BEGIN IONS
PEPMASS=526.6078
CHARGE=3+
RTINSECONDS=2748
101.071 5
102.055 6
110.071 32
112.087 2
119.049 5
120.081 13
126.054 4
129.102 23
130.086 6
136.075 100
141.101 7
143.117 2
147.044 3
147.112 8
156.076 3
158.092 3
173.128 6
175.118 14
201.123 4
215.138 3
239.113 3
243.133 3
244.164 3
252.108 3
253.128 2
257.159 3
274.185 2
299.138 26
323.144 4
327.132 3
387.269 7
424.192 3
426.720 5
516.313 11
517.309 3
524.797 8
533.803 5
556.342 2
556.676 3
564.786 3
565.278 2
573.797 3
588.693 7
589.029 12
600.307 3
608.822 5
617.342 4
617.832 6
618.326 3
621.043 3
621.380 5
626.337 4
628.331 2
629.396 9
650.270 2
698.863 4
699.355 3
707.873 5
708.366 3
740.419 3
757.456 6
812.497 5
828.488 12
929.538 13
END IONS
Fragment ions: {"136.075": "imm. Y", "110.071": "imm. H", "299.138": "a2", "175.118": "y1", "929.538": "y8", "828.488": "y7", "516.313": "y4", "629.396": "y5", "524.797": "y9-H2O²⁺", "387.269": "y3", "102.055": "imm. E", "617.832": "y11-NH3²⁺", "757.456": "y6", "101.071": "imm. Q", "533.803": "y9²⁺", "707.873": "y12²⁺", "626.337": "y11²⁺", "617.342": "y11-H2O²⁺", "323.144": "int. ANH", "698.863": "y12-H2O²⁺", "699.355": "y12-NH3²⁺", "257.159": "y2-NH3", "243.133": "int. IE", "252.108": "int. NH", "239.113": "int. HT", "158.092": "y1-NH3", "327.132": "b2", "215.138": "int. IE-CO", "740.419": "y6-NH3", "424.192": "int. ANHT", "112.087": "imm. R-NH3", "274.185": "y2"}
Best match: YYANHTAQIEIVR [high, 99%]
PTMs: none
Molecular formula: C71H108N20O21
Precursor error: +1.1 ppm
Explained intensity: 66%
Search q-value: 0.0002
Taxon: Homo sapiens
Residues the ladder does not order: A3-N4

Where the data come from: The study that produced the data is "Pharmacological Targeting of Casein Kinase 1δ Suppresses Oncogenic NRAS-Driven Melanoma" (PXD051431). Material from Homo sapiens was analysed. The study asks how oncogenic NRAS Q61 mutants are stabilised in melanoma and identifies CK1δ and the deubiquitinase USP46 as regulators. Tandem affinity purification coupled to mass spectrometry was used to find interactors of FLAG-S-tagged NRAS Q61R and USP46, compared with an empty vector control, in melanoma cells. Recorded for this sample: material: cells; treatment: bait: FLAG-S-USP46; extract: tandem affinity purification (anti-FLAG then S-protein). Protease for the digest: trypsin. Fragment spectra were generated by HCD and measured on Q Exactive.